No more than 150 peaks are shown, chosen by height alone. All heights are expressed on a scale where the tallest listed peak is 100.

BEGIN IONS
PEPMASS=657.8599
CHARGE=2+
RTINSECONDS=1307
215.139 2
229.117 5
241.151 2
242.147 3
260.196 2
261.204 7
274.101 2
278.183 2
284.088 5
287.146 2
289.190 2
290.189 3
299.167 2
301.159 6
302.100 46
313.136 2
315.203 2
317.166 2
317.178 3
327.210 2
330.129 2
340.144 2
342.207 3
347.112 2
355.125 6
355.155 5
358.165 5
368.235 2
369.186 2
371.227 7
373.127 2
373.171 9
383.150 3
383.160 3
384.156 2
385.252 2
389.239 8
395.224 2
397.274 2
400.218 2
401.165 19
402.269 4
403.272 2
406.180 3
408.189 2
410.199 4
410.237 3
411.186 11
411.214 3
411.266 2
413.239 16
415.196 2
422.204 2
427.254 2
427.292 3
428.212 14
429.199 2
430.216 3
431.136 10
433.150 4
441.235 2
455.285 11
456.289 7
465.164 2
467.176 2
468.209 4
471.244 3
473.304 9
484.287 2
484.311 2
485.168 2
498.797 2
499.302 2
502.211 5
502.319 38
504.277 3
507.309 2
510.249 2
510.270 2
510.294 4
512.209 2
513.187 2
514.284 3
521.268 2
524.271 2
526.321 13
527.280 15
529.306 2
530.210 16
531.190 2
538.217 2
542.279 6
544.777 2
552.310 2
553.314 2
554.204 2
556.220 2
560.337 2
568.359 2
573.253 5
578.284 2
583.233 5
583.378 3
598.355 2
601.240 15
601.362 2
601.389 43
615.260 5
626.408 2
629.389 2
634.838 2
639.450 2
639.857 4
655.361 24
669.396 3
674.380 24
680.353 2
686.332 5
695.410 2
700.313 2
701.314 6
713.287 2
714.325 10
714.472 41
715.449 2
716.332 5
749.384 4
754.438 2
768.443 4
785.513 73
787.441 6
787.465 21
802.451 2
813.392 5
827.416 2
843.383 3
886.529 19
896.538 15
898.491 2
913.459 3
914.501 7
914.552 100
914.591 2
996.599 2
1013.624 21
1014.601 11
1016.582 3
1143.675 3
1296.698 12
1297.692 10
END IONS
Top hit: GDEVEAIVLEIK
Assignment confidence: 99%
Modified residues: none
Monoisotopic mass: 1313.7078 Da
Precursor mass error: -2.0 ppm
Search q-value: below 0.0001
Source protein: 30S ribosomal protein S1 (Amuc_0247, B2UME1)
Protein positions: 406-417
Neutral mass: 1313.705 Da
Residues the ladder does not order: G1-E3, I11-K12
Assignments: 260.196 [y2] | 389.239 [y3] | 502.319 [y4] | 601.389 [y5] | 714.472 [y6] | 785.513 [y7] | 914.552 [y8] | 1013.624 [y9] | 507.309 [y9++] | 302.100 [b3] | 401.165 [b4] | 530.210 [b5] | 601.240 [b6] | 714.325 [b7] | 813.392 [b8] | 371.227 [y3-H2O] | 484.311 [y4-H2O] | 583.378 [y5-H2O] | 896.538 [y8-H2O] | 996.599 [y9-NH3] | 498.797 [y9-NH3++] | 284.088 [b3-H2O] | 383.160 [b4-H2O] | 583.233 [b6-H2O] | 274.101 [a3] | 373.171 [a4] | 502.211 [a5] | 573.253 [a6] | 686.332 [a7] | 229.117 [int(EV)] | 413.239 [int(VEAI)] | 429.199 [int(EVEA)] | 455.285 [int(IVLE)] | 499.302 [y9-NH3++ iso1]
Probably mixed in: DALQVLNSALAAK, charge 2, m/z 657.37; its peaks: 402.269 [y4] | 428.212 [b4] | 473.304 [y5] | 527.280 [b5] | 560.337 [y6] | 674.380 [y7] | 787.465 [y8] | 886.529 [y9]

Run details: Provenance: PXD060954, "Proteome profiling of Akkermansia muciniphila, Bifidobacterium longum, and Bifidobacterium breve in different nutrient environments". The specimen is from Akkermansia muciniphila ATCC BAA-835. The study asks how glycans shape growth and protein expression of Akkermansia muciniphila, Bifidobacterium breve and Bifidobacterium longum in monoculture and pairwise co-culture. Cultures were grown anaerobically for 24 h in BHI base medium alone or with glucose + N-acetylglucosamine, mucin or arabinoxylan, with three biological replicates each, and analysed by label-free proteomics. Conditions of this sample: strain: ATCC BAA-835; treatment: monoculture; medium: BHI base medium; material: cell pellet; time: 24 h. Protein digestion was performed with trypsin. Tandem mass spectra were obtained on timsTOF Pro.